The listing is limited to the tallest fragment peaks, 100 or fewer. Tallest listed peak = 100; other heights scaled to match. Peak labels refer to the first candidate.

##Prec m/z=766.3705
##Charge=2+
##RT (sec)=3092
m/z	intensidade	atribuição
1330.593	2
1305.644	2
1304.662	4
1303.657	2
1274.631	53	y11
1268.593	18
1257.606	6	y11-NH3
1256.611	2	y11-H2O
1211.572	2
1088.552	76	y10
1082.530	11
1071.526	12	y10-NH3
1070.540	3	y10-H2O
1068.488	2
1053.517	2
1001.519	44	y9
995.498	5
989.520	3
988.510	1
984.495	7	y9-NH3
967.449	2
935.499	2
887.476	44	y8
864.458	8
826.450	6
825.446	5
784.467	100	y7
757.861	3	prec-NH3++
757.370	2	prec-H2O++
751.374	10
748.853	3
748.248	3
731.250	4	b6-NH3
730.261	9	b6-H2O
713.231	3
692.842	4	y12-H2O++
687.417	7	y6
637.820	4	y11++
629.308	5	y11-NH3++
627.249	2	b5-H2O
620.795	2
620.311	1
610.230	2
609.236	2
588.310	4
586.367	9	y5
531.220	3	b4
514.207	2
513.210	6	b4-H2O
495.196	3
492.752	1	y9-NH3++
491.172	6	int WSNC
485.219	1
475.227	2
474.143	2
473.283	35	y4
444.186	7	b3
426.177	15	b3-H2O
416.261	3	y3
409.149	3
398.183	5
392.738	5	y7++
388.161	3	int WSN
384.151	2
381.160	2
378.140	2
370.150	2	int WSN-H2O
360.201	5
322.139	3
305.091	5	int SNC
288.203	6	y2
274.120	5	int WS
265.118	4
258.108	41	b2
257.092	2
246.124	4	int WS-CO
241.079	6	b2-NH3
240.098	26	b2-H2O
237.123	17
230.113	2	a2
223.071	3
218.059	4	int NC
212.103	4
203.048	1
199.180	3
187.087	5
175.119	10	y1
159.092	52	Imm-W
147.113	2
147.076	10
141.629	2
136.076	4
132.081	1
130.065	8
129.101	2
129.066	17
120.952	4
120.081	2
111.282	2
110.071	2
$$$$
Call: EQWSNCPTIGQIR
Conf.: 99%
PTMs: none
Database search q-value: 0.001
Order not fixed by the main ion series: E1-Q2

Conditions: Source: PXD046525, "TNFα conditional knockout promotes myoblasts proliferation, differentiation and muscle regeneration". Origin (species): Mus musculus. The sample was digested using trypsin. Mass spectrometer Orbitrap Exploris 480, fragmentation HCD.